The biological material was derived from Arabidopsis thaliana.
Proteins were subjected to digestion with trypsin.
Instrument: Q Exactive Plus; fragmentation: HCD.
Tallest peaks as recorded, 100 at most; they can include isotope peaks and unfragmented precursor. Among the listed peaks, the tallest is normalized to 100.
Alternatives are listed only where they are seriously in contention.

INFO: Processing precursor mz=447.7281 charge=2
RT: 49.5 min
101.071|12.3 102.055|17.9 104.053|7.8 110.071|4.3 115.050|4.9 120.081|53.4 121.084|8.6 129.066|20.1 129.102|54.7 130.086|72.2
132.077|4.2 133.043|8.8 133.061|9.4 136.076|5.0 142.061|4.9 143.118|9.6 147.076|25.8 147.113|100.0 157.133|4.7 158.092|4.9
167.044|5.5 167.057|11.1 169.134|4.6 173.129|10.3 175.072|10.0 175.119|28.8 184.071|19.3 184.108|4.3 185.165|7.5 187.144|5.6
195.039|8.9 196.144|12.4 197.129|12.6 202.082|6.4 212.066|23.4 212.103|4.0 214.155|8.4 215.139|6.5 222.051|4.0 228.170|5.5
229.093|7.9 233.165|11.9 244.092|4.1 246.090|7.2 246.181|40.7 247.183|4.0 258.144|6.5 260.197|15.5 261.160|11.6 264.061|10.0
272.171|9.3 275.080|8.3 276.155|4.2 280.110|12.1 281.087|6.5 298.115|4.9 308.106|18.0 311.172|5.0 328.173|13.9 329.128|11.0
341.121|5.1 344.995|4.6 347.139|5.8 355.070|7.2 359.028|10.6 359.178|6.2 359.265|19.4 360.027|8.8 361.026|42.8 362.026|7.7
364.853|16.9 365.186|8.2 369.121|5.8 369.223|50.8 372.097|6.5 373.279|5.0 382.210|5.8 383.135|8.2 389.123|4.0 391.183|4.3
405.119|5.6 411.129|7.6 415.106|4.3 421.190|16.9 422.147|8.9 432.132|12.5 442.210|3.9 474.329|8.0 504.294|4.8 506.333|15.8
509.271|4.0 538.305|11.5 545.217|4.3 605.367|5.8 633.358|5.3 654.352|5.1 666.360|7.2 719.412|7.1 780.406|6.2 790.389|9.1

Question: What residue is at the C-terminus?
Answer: K, that is, lysine.

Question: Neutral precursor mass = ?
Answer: With 1.00728 as the proton mass, (m/z − 1.00728) × 2 = 893.442 Da.

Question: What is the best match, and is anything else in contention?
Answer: NNC[Carbamidomethyl]FLVK
ID confidence: high, 99%

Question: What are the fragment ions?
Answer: y(1) 147.113 | y(1)-NH3 130.086 | y(1)-H2O 129.102 | immonium F 120.081 | y(2) 246.181 | b(2)-NH3 212.066 | y(3) 359.265 | C[Carbamidomethyl]FL internal 421.190 | y(4) 506.333 | NC[Carbamidomethyl]F internal 422.147 | immonium C(cam) 133.043 | immonium F isotope 121.084 | b(2) 229.093 | y(5) 666.360 | b(3)-NH3 372.097 | y(6) 780.406 | y(2)-H2O 228.170 | y(2) isotope 247.183 | b(3) 389.123